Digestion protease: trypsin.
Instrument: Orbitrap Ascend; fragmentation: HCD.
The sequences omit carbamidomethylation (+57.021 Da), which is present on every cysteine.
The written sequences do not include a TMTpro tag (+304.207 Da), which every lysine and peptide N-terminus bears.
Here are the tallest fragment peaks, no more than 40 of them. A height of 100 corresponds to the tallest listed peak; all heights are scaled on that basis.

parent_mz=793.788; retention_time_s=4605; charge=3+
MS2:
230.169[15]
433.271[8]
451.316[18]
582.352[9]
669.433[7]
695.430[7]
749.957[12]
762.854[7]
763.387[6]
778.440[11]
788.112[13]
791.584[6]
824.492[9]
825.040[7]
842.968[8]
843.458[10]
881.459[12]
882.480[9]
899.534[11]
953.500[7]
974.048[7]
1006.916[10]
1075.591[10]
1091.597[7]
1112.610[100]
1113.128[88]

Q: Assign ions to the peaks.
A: 433.271 -> b1 | 451.316 -> y1 | 582.352 -> y2 | 695.430 -> y3 | 749.957 -> y7^2 | 778.440 -> b8^2 | 788.112 -> precursor-17^3 | 824.492 -> y4 | 842.968 -> b9^2 | 881.459 -> b5 | 974.048 -> y11^2

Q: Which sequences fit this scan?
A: QAYVDKLEELMK
Probability correct: 0.99